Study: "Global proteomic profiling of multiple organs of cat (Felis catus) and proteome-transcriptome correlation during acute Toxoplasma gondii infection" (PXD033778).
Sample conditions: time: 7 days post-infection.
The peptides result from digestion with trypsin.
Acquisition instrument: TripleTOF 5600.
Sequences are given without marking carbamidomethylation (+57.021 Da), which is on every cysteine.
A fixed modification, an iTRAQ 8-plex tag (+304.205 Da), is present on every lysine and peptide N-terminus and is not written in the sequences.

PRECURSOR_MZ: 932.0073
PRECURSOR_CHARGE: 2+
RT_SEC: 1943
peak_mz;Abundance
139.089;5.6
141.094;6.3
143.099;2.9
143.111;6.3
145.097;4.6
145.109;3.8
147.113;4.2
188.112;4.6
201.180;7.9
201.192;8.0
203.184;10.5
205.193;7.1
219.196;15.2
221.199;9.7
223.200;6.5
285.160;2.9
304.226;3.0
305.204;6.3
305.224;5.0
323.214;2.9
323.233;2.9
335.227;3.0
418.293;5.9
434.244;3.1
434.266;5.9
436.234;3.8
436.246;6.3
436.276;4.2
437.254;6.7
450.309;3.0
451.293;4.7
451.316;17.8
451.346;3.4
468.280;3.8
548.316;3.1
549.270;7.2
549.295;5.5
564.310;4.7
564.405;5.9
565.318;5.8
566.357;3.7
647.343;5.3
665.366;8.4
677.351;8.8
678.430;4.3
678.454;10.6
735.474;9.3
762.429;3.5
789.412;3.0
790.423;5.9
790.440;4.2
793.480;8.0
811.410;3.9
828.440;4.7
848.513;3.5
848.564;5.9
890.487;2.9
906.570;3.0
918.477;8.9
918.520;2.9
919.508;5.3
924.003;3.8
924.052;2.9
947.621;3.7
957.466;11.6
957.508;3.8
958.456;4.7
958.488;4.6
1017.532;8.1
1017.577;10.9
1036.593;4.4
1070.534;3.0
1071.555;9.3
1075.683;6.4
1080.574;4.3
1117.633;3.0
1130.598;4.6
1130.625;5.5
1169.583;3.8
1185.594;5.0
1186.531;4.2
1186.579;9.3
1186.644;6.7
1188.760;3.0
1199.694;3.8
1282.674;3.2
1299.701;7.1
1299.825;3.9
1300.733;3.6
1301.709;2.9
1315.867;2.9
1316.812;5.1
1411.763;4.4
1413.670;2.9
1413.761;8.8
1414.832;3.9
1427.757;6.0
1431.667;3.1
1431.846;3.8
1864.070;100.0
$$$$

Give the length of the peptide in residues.
It has 10 residues.

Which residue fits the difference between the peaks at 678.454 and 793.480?
Measured gap 115.026 versus residue mass 115.027: a match to aspartate (D).

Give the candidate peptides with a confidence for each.
MQTYEIDLNK
Estimated probability: 98%

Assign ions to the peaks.
436.246 [b1], 451.316 [y1], 564.310 [b2], 647.343 [b3-H2O], 665.366 [b3], 678.454 [y3], 793.480 [y4], 811.410 [b4-NH3], 906.570 [y5], 957.466 [b5], 1017.577 [y6-H2O], 1070.534 [b6], 1185.594 [b7], 1282.674 [y8-NH3], 1299.701 [y8], 1427.757 [y9]

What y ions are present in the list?
y1, y3, y4, y5, y8 and y9.

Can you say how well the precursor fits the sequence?
The deviation from the calculated m/z of 932.0107 is -3.7 ppm.

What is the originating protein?
Succinate dehydrogenase [ubiquinone] iron-sulfur subunit, mitochondrial (SDHB, A0ABI7ZAK4), residues 59 to 68.